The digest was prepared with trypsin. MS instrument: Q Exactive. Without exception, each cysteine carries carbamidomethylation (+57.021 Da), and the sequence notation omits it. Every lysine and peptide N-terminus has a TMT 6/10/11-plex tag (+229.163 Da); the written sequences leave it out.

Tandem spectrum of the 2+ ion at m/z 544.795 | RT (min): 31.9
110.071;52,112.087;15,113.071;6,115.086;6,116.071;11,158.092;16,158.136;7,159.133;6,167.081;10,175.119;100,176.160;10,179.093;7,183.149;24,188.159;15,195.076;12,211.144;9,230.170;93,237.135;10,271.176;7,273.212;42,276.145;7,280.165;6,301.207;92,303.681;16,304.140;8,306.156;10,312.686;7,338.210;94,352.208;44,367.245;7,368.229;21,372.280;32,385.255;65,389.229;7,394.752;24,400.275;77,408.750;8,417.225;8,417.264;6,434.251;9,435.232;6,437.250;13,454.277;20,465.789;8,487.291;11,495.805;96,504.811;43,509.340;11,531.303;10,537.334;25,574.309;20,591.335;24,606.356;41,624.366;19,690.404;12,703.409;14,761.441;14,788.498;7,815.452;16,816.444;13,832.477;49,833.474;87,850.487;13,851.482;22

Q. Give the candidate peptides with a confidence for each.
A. AVHS[Phospho]PIR, 99%

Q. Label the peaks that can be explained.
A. 175.119 = y(1), 385.255 = y(3), 301.207 = b(1), 400.275 = b(2), 537.334 = b(3), 158.092 = y(1)-NH3, 271.176 = y(2)-NH3, 367.245 = y(3)-H2O, 368.229 = y(3)-NH3, 454.277 = y(4)-H3PO4, 591.335 = y(5)-H3PO4, 690.404 = y(6)-H3PO4, 606.356 = b(4)-H3PO4, 303.681 = b(4)-H3PO4^2, 703.409 = b(5)-H3PO4, 352.208 = b(5)-H3PO4^2, 408.750 = b(6)-H3PO4^2, 273.212 = a(1), 372.280 = a(2), 509.340 = a(3), 495.805 = parent-H3PO4^2, 183.149 = PI-CO internal, 211.144 = PI internal, 237.135 = VH internal, 110.071 = imm(H), 112.087 = imm(R-NH3), 230.170 = whole tag

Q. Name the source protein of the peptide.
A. [F-actin]-monooxygenase MICAL3 (MICAL3, Q7RTP6), residues 1218 to 1224.

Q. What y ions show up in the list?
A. y1 and y3.

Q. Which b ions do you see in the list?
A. b1, b2 and b3.